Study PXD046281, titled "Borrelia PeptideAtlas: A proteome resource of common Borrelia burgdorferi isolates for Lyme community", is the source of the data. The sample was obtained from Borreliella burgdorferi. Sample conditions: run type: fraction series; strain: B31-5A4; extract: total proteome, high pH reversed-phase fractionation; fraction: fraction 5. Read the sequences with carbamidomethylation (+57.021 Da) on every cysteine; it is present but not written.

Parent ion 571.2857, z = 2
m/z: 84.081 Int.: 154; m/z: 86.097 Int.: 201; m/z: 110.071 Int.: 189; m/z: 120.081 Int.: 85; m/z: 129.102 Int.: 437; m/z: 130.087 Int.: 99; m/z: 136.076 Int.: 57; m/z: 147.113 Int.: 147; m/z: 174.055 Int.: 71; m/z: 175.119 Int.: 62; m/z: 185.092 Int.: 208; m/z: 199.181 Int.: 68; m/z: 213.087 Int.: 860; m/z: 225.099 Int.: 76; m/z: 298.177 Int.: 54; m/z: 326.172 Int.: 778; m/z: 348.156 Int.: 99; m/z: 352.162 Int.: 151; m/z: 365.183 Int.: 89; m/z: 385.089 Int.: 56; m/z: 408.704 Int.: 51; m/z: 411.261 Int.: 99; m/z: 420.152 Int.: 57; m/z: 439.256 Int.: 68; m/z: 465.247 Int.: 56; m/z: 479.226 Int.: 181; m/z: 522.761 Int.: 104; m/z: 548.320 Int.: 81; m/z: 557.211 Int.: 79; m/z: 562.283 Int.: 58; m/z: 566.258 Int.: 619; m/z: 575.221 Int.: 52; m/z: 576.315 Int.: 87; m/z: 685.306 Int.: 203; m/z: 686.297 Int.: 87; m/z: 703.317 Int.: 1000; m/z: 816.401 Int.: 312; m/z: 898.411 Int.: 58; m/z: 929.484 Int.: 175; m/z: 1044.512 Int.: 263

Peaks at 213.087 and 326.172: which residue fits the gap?
The spacing comes out at 113.085. That corresponds to leucine or isoleucine (L/I), residue mass 113.084.

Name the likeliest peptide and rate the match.
PDLKIS[+79.9663]NFK, probable, 90%; alternatively PDLIKS[+79.9663]NFK, unlikely, 5%
These differ by one swap of neighbours.

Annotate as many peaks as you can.
- 84.081: imm(K-NH3)
- 86.097: imm(L/I)
- 120.081: imm(F)
- 129.102: y1-H2O
- 130.087: y1-NH3
- 147.113: y1
- 185.092: a2
- 213.087: b2
- 298.177: a3
- 326.172: b3
- 408.704: y6++
- 465.247: y7++
- 522.761: y8++
- 557.211: y4-H2O
- 562.283: prec-H2O++
- 575.221: y4
- 816.401: y6
- 929.484: y7
- 1044.512: y8

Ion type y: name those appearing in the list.
y1, y4, y6, y7 and y8.

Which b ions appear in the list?
b2 and b3.

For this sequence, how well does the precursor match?
Against the calculated m/z of 571.2863, the error is -1.0 ppm.

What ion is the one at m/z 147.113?
The m/z 147.113 peak is y1, meaning the last residue (K), charge 1+.